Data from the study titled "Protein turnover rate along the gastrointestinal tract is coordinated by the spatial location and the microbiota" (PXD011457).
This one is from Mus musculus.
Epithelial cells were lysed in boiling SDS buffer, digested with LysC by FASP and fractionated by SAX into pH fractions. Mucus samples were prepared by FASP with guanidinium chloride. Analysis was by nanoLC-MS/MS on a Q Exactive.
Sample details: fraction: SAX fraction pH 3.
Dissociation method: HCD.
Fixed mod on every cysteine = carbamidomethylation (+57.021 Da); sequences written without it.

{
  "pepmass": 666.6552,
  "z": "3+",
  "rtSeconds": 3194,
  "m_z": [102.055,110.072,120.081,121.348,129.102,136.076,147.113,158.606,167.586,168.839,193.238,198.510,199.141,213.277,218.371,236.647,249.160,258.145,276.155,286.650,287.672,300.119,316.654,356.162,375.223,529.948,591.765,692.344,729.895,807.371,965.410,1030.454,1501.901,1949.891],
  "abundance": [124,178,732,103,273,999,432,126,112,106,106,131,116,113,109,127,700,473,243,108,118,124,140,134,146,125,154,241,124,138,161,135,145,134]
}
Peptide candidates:
1. LYDMDRNGILDSTEVEK [90%]
PTMs: none
Error: +1.3 ppm
Bond coverage: 6 of 16
Taxon: Mus musculus
Fragment assignments:
102.055: E immonium
129.102: y1-H2O
136.076: Y immonium
147.113: y1
249.160: a2
258.145: y2-H2O
276.155: y2
375.223: y3
692.344: y6
807.371: y7
965.410: b8